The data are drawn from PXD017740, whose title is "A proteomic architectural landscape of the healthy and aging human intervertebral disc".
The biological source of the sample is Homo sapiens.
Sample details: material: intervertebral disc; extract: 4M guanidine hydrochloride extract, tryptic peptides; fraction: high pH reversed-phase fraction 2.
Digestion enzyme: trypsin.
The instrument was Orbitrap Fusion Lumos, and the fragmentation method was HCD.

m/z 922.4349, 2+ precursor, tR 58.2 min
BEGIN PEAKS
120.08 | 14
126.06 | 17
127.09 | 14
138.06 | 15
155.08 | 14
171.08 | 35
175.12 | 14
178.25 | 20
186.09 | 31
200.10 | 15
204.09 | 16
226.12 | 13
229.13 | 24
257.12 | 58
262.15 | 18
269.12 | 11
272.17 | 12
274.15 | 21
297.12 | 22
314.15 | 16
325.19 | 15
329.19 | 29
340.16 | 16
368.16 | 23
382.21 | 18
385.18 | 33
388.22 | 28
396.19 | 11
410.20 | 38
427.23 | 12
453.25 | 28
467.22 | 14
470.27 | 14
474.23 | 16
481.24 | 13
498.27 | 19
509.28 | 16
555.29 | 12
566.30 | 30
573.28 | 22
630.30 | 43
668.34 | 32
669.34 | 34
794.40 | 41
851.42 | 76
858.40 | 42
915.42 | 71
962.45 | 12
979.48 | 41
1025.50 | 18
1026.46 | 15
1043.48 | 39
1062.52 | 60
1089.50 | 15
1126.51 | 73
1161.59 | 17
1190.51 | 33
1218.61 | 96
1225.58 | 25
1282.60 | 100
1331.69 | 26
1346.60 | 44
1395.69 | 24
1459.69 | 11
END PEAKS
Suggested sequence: AGGAQLGVM[Oxidation]QGPMGPM[Oxidation]GPR
Confidence: firm, 99%
Modifications: oxidation on M9 and oxidation on M16; Calculated mass: 1842.8539 Da; Bonds covered: 14 of 18; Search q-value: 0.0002; Source protein: Collagen alpha-1(II) chain (COL2A1, P02458); Taxon: Homo sapiens; Order not fixed by the main ion series: A1-G3, P12-M13, P15-M16
Ions assigned: 175.12 y1 | 186.09 b3 | 229.13 a4 | 257.12 b4 | 272.17 y2 | 314.15 int(GGAQ) | 329.19 y3 | 368.16 b5-17 | 385.18 b5 | 470.27 a6 | 481.24 b6-17 | 498.27 b6 | 509.28 y5-64 | 555.29 b7 | 566.30 y6-64 | 573.28 y5 | 630.30 y6 | 794.40 y8-64 | 851.42 y9-64 | 858.40 y8 | 915.42 y9 | 979.48 y10-64 | 1043.48 y10 | 1126.51 y11-64 | 1190.51 y11 | 1225.58 y12-64 | 1282.60 y13-64 | 1346.60 y13 | 1395.69 y14-64 | 1459.69 y14